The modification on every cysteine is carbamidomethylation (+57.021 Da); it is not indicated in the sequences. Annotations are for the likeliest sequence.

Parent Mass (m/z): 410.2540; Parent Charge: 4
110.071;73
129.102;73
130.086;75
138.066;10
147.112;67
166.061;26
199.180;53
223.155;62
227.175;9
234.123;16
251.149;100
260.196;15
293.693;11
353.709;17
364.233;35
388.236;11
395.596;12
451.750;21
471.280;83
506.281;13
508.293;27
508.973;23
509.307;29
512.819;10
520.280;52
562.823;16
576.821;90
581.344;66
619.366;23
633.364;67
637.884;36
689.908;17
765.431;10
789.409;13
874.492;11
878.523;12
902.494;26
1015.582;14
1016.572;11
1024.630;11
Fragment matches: H immonium at 110.071, y1-18 at 129.102, y1-17 at 130.086, y1 at 147.112, a2 at 199.180, internal-LH-28 at 223.155, b2 at 227.175, internal-LH at 251.149, y2 at 260.196, y12^4+ at 353.709, b3 at 364.233, y12^3+ at 471.280, y13^3+ at 508.973, y13^3+ 13C at 509.307, y9^2+ at 512.819, y10^2+ at 581.344, b11^2+ at 633.364, y11^2+ at 637.884, b12^2+ at 689.908, y9 at 1024.630
Candidates:
* LLHIHQNRPGVLIK: 99%
Mods: none; Error: -1.2 ppm; Cleavages seen: 8 of 13; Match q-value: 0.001; Observed mass: 1636.987 Da

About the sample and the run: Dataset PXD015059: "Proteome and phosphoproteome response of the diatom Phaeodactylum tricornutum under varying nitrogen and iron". Sample details: organism: Phaeodactylum tricornutum; material: cells. The protease here was trypsin. Tandem mass spectra were obtained on LTQ Orbitrap Velos.